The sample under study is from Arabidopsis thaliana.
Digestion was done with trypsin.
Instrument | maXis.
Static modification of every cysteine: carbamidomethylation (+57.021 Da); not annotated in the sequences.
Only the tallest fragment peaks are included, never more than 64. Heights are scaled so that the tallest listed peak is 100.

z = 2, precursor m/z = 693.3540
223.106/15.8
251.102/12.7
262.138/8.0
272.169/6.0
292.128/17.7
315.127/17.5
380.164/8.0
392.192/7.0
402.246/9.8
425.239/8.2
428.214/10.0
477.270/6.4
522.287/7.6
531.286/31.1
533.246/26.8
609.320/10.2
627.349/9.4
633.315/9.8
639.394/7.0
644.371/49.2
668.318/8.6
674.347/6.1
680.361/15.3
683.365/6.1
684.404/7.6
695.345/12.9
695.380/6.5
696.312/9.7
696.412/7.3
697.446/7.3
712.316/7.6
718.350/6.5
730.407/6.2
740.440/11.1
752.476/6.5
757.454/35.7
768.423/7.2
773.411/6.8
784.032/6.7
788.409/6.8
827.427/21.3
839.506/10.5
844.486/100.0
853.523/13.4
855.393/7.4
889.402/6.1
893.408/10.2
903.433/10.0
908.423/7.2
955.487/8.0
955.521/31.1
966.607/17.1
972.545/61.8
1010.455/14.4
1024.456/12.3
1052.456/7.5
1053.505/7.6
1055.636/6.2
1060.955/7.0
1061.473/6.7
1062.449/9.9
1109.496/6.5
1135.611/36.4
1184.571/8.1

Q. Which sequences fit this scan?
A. SYYQSLIENLR
Match confidence: 0.99

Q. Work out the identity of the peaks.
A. 223.106 a2 | 251.102 b2 | 292.128 YQ internal | 402.246 y3 | 531.286 y4 | 627.349 y5-NH3 | 644.371 y5 | 757.454 y6 | 844.486 y7 | 955.521 y8-NH3 | 972.545 y8 | 1135.611 y9

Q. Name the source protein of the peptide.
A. Exportin-T (PSD, Q7PC79), residues 968 to 978 (shared; other genes: 3).

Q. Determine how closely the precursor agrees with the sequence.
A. Calc. m/z 693.3566, error -3.8 ppm.